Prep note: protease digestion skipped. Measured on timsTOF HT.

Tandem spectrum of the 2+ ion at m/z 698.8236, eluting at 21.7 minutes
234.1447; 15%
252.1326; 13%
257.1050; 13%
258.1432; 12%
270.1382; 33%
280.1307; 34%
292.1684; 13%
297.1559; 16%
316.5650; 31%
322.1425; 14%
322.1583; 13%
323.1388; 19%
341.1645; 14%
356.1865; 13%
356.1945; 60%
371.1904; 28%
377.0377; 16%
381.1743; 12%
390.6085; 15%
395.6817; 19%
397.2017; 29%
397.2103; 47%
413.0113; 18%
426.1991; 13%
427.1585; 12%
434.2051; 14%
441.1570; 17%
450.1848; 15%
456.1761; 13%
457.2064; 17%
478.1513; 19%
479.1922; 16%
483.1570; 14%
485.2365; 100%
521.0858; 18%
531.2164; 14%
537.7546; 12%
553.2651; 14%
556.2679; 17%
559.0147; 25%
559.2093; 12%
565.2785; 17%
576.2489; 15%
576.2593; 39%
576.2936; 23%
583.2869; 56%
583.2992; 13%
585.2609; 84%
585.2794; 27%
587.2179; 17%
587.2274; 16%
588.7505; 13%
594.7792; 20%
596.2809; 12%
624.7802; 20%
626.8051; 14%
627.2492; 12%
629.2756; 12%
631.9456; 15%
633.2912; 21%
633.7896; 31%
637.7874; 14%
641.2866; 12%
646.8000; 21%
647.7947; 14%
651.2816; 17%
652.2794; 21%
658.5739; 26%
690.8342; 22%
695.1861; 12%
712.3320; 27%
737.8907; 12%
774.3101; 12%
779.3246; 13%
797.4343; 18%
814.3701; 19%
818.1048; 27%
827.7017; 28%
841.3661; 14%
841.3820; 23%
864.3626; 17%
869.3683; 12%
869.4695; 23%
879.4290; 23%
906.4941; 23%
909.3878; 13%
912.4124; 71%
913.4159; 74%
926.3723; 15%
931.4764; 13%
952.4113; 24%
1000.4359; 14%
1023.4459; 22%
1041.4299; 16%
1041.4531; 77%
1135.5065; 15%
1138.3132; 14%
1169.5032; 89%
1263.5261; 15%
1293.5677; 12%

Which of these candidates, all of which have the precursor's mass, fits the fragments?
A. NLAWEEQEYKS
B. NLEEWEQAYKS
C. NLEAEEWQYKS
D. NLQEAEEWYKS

D; NLQEAEEWYKS. Matched ions (b and y): 6 for A, 5 for B, 5 for C and 14 for D.

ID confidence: 0.99
Peaks accounted for: 234.1447 -> y2 +KS; 397.2103 -> y3 +Y; 583.2869 -> y4 +W; 712.3320 -> y5 +E; 841.3661 -> y6 +E; 912.4124 -> y7 +A; 1041.4531 -> y8 +E; 1169.5032 -> y9 +Q; 585.2609 -> y9^2+; 356.1945 -> b3 +NLQ; 485.2365 -> b4 +E; 556.2679 -> b5 +A; 814.3701 -> b7 +EE; 1000.4359 -> b8 +W; 565.2785 -> y4-H2O; 1023.4459 -> y8-H2O; 576.2489 -> y9-H2O^2+; 633.2912 -> y10-NH3^2+; 637.7874 -> b10-NH3^2+; 371.1904 -> LQE internal; 479.1922 -> EWY internal; 633.7896 -> y10-NH3^2+ isotope; 913.4159 -> y7 isotope